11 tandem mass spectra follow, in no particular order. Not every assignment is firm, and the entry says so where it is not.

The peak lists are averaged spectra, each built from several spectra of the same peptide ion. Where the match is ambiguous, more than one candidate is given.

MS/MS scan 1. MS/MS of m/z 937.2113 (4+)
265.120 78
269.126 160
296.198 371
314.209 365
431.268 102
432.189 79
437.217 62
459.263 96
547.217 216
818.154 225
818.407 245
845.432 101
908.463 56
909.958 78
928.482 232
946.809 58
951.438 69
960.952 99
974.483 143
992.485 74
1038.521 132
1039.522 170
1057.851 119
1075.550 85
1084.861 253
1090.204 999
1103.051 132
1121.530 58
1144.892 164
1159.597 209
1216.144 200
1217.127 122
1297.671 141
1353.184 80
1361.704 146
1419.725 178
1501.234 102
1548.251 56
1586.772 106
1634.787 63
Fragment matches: 437.22 y(3) +FDR, 992.49 y(8), 1121.53 y(9) +E, 845.43 y(14)++, 909.96 y(15)++ +E, 974.48 y(16)++ +E, 1038.52 y(17)++ +K, 1103.05 y(18)++ +E, 1159.60 y(19)++ +L, 1216.14 y(20)++ +L, 1297.67 y(21)++ +Y, 1361.70 y(22)++ +Q, 1586.77 y(26)++, 1144.89 y(28)+++ +YP, 314.21 b(3) +LVT, 1353.18 y(22)-NH3++, 296.20 b(3)-H2O, 459.26 b(4)-H2O, 265.12 int(TY)
Proposed peptide: LVTYPGN[+0.9840]YDQYLLEKEEALRVEELQNAEFDR
Estimated confidence: probable
Share of listed intensity explained: 43%
Taxon: Escherichia coli
Residues the ladder does not order: L1-T3, Y4-P5, G6-D9, A18-E22, L24-E28, F29-R31

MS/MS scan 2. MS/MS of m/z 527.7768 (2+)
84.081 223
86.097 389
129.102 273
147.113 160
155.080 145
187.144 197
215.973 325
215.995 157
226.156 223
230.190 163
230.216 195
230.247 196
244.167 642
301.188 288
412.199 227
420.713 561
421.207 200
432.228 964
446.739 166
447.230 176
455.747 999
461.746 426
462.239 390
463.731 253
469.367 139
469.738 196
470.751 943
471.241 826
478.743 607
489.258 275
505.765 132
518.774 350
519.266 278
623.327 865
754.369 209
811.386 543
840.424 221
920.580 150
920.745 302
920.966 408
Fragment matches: 147.11 y(1) +K, 244.17 y(2) +P, 301.19 y(3) +G, 432.23 y(4) +M, 840.42 y(7) +HRD, 420.71 y(7)++, 471.24 y(8)++ +T, 623.33 b(5), 754.37 b(6) +M, 811.39 b(7) +G, 129.10 y(1)-H2O, 226.16 y(2)-H2O, 412.20 y(7)-NH3++, 462.24 y(8)-H2O++, 187.14 a(2), 518.77 p-H2O++, 519.27 p-NH3++, 155.08 int(GP), 84.08 Imm-K-NH3, 86.10 Imm-L/I, 421.21 y(7)++ M+1
Proposed peptide: LTHRDMGPK
Estimated confidence: confident
Share of listed intensity explained: 57%
Taxon: Escherichia coli
Residues the ladder does not order: H3-D5

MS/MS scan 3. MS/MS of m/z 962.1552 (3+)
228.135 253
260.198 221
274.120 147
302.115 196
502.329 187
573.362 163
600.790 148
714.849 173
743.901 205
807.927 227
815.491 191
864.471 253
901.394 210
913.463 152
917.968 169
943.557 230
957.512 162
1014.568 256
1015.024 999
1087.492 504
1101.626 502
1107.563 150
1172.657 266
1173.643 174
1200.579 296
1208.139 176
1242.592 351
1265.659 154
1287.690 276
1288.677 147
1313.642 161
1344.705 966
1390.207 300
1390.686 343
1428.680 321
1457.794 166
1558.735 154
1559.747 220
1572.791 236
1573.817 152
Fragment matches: 260.20 y(2) +LK, 502.33 y(4) +EI, 573.36 y(5) +A, 815.49 y(7) +EL, 943.56 y(8) +Q, 1101.63 y(10) +SA, 1172.66 y(11) +A, 1287.69 y(12) +D, 1344.71 y(13) +G, 1457.79 y(14) +I, 1572.79 y(15) +D, 1390.21 y(26)-H2O++, 1173.64 y(11) M+1, 1288.68 y(12) M+1, 1573.82 y(15) M+1
Proposed peptide: SVNDVKADEQILDIGDASAQELAEILK
Estimated confidence: probable
Share of listed intensity explained: 40%
Residues the ladder does not order: S1-L12, S18-A19, E21-L22, E24-I25, L26-K27

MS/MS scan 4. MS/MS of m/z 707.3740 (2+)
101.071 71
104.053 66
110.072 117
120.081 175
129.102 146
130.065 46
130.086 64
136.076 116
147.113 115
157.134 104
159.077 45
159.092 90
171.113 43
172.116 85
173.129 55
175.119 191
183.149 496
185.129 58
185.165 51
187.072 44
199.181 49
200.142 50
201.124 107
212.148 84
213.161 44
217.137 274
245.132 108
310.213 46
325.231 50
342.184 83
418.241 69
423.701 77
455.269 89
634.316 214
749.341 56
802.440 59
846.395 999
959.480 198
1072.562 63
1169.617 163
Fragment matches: 175.12 y(1) +R, 418.24 y(4) +GSV, 634.32 y(6) +SE, 749.34 y(7) +D, 846.40 y(8) +P, 423.70 y(8)++, 959.48 y(9) +L, 1072.56 y(10) +L, 1169.62 y(11) +P, 245.13 b(2) +ML, 342.18 b(3) +P, 455.27 b(4) +L, 217.14 a(2), 159.08 int(EG-CO), 187.07 int(EG), 104.05 Imm-M
Proposed peptide: MLPLLPDSEGSVR
Estimated confidence: confident
Share of listed intensity explained: 54%
Taxon: Escherichia coli
Residues the ladder does not order: M1-L2, S8-E9, G10-V12

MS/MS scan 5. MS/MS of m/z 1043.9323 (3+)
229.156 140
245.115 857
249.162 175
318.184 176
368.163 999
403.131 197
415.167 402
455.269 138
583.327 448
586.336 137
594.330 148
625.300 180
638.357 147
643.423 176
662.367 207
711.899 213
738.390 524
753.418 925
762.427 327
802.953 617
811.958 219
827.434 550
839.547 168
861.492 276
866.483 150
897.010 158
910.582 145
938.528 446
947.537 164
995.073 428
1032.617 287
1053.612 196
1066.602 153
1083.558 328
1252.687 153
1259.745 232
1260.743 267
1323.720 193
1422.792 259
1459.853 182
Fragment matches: 368.16 y(2) +YW, 415.17 b(4), 625.30 b(6) +PI, 738.39 b(7) +I, 866.48 b(8) +K, 1066.60 b(10) +SL, 1252.69 b(11) +W, 1323.72 b(12) +A, 662.37 b(12)++, 1422.79 b(13) +V, 711.90 b(13)++, 762.43 b(14)++ +T, 811.96 b(15)++ +V, 861.49 b(16)++ +V, 897.01 b(17)++ +A, 947.54 b(18)++ +T, 1053.61 b(20)++ +IV, 753.42 b(14)-H2O++, 802.95 b(15)-H2O++, 938.53 b(18)-H2O++, 995.07 b(19)-H2O++, 318.18 int(FVA)
Proposed peptide: MGPEPIIKSLWAVTVVATIVILFVALYW
Estimated confidence: confident
Share of listed intensity explained: 61%
Taxon: Escherichia coli
Residues the ladder does not order: M1-E4, P5-I6, S9-L10, I19-V20, I21-L26, Y27-W28

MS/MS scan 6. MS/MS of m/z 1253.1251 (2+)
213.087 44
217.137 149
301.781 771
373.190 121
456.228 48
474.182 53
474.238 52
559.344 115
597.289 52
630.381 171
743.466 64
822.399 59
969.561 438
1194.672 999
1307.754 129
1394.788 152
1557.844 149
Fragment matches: 559.34 y(5), 630.38 y(6) +A, 743.47 y(7) +I, 969.56 y(9) +PE, 1194.67 y(11) +PQ, 1307.75 y(12) +L, 1394.79 y(13) +S, 1557.84 y(14) +Y, 373.19 b(3) +MIQ, 474.24 b(4) +T, 456.23 b(4)-H2O, 217.14 a(2), 474.18 int(QTED), 597.29 int(PEIAGE)
Proposed peptide: MIQTEDTEYSLPQPEIAGELLK
Estimated confidence: probable
Share of listed intensity explained: 76%
Taxon: Escherichia coli
Residues the ladder does not order: M1-Q3, E5-E8, P12-Q13, P14-E15, G18-K22

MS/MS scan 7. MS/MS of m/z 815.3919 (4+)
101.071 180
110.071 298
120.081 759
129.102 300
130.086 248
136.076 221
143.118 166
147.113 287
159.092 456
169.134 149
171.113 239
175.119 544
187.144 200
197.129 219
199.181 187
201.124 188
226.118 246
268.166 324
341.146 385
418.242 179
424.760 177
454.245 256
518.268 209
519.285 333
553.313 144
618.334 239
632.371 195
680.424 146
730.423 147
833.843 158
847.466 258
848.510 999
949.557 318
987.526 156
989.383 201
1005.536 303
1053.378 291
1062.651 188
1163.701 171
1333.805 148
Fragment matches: 175.12 y(1) +R, 680.42 y(6), 848.51 y(8) +PA, 424.76 y(8)++, 949.56 y(9) +T, 1062.65 y(10) +L, 1163.70 y(11) +T, 1333.81 y(13) +GL, 1053.38 b(9), 989.38 b(9)-CH4SO, 143.12 int(GL-CO), 171.11 int(GL), 226.12 int(PQ), 341.15 int(PQD), 101.07 Imm-Q, 110.07 Imm-H, 120.08 Imm-F, 159.09 Imm-W
Proposed peptide: M[+15.9949]DM[+15.9949]HSGTFNPQDFAWQGLTLTPAAAIHIR
Estimated confidence: probable
Share of listed intensity explained: 55%
Taxon: Escherichia coli
Residues the ladder does not order: M1-N9, P10-Q16, G17-L18, P22-A23, A24-I28

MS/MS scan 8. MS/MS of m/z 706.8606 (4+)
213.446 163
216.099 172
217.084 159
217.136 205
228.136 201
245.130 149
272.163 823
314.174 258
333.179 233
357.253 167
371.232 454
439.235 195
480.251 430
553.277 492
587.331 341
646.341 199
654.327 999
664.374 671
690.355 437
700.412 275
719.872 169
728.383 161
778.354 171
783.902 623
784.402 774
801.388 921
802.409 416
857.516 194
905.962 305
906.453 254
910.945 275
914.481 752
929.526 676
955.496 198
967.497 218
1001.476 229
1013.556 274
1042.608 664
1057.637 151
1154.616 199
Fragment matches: 439.24 y(3) +YTR, 553.28 y(4) +N, 654.33 y(5) +T, 801.39 y(6) +F, 914.48 y(7) +L, 1013.56 y(8) +V, 728.38 b(6), 1154.62 b(10), 646.34 b(11)++ +H, 719.87 b(12)++ +F, 480.25 b(12)+++, 784.40 b(13)++ +Q[+0.9840], 906.45 b(15)++ +PF
Proposed peptide: LRHYTGTPVEHFQ[+0.9840]PFVLFTNYTR
Estimated confidence: confident
Share of listed intensity explained: 40%
Taxon: Escherichia coli
Residues the ladder does not order: L1-G6, T7-E10, P14-F15, Y21-R23

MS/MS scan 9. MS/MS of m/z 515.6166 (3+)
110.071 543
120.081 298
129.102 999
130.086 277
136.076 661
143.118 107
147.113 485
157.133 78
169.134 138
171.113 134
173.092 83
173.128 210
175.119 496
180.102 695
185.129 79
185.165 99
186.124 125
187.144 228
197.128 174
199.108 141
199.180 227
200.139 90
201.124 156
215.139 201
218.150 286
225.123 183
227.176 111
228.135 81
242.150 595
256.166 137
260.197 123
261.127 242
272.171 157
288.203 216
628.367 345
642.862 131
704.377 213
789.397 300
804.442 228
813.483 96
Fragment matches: 147.11 y(1) +K, 218.15 y(2) +A, 628.37 y(6), 813.48 y(8) +GK, 642.86 y(12)++, 261.13 b(2) +LM[+15.9949], 129.10 y(1)-H2O, 130.09 y(1)-NH3, 200.14 y(2)-H2O, 201.12 y(2)-NH3, 197.13 b(2)-CH4SO
Proposed peptide: LM[+15.9949]TLEQGKPLAEAK
Estimated confidence: probable
Share of listed intensity explained: 32%
Taxon: Escherichia coli
Residues the ladder does not order: L1-M2, T3-Q6, G7-K8, P9-E12

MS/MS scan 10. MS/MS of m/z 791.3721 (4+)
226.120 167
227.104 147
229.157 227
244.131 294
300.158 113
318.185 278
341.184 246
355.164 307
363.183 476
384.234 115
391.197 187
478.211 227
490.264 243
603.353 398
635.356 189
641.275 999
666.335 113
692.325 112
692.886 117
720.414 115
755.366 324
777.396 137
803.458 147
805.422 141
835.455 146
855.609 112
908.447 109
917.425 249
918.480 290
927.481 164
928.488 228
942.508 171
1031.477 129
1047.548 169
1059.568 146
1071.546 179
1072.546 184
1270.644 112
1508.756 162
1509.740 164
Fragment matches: 363.18 y(3) +MGR, 478.21 y(4) +D, 641.28 y(5) +Y, 917.43 y(7) +YI, 1031.48 y(8) +N, 391.20 int(NYI)
Proposed peptide: LTNTDLSFGPFKEWYFANNYIYDMGR
Estimated confidence: possible

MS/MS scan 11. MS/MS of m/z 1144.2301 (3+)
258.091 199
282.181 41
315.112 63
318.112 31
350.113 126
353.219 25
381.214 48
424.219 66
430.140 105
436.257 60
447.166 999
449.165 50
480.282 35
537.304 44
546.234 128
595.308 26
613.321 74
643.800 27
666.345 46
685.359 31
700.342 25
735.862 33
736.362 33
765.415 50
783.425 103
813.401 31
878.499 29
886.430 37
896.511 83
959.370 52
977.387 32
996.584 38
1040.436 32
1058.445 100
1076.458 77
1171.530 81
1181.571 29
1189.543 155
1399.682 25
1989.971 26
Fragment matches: 318.11 b(3) +MGE, 977.39 b(10), 1076.46 b(11) +V, 1189.54 b(12) +L, 1399.68 b(14) +PI, 430.14 y(4)-H2O, 959.37 b(10)-H2O, 1058.45 b(11)-H2O, 1171.53 b(12)-H2O
Proposed peptide: MGEVTADDGTVLPIAATFAGAPSLTVDAVIVPC[+57.0215]GN[+0.9840]
Estimated confidence: possible

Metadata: Sampled organism(s): Escherichia coli. Fragmentation: HCD.